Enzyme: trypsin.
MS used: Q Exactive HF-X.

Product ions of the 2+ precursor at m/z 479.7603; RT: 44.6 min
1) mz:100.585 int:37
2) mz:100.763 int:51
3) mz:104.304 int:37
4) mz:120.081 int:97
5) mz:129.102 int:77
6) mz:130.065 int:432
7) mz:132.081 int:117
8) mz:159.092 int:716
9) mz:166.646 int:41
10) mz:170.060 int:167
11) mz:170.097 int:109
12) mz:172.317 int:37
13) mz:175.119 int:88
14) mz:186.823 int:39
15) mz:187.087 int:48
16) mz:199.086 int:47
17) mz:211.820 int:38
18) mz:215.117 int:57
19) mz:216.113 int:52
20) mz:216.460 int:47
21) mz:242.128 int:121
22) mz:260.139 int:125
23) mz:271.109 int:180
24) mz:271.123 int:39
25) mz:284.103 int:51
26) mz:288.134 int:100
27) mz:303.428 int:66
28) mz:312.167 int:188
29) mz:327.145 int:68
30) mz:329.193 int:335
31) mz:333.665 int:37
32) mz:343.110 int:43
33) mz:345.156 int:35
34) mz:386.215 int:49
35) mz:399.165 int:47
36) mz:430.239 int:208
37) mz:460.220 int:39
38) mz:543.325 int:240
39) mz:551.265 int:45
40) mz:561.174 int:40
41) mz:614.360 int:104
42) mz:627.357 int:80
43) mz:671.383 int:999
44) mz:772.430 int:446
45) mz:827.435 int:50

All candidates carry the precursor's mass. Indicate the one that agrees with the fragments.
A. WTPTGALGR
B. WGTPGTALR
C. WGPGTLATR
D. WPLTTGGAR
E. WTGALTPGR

Chosen: E (WTGALTPGR). b and y ions matched: 4 for A, 4 for B, 2 for C, 2 for D and 9 for E.

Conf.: 99%
Fragment matches: 671.383 -> y7; 159.092 -> immonium W; 772.430 -> y8; 329.193 -> y3; 543.325 -> y5; 430.239 -> y4; 312.167 -> y3-NH3; 260.139 -> a2; 614.360 -> y6; 288.134 -> b2; 175.119 -> y1; 327.145 -> b3-H2O; 345.156 -> b3